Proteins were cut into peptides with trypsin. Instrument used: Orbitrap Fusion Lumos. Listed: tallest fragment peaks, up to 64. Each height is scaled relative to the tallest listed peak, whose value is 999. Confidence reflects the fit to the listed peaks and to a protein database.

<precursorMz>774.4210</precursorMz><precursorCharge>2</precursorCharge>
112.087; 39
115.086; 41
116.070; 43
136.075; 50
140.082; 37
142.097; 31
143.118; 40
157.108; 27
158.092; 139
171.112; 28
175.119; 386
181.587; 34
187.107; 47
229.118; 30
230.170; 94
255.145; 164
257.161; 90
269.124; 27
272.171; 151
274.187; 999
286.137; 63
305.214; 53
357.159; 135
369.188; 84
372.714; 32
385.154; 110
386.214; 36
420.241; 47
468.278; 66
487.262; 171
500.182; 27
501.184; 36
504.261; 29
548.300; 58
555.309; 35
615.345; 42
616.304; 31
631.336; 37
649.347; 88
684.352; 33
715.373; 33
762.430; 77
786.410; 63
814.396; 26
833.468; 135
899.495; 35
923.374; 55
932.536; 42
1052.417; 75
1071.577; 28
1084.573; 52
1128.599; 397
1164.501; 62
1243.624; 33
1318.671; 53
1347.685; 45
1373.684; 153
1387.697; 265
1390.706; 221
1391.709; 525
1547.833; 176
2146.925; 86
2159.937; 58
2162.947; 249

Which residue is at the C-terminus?
The residue is arginine (R).

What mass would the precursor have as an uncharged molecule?
The calculation (m/z − 1.00728) × 2 returns 1546.827 Da.

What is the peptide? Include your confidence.
1. (tmtpro)-DGATLAVETNPR | 99%

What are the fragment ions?
1128.599 is y11, 175.119 is y1, 1547.833 is precursor, 487.262 is y4, 255.145 is y2-NH3, 272.171 is y2, 158.092 is y1-NH3, 833.468 is b6, 649.347 is b4, 369.188 is y3-NH3, 762.430 is b5, 786.410 is y7, 548.300 is b3, 305.214 is tag ion, 420.241 is b1, 932.536 is b7, 112.087 is imm(R-NH3), 631.336 is b4-H2O, 386.214 is y3, 899.495 is y8, 715.373 is y6, 616.304 is y5, 1071.577 is y10, 157.108 is y1-H2O

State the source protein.
Protein sidekick-2 (Sdk2, Q6V4S5), residues 538 to 549.

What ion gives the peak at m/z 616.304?
The signal at m/z 616.304 is annotated y5: the last 5 residues (ETNPR), charge 1+.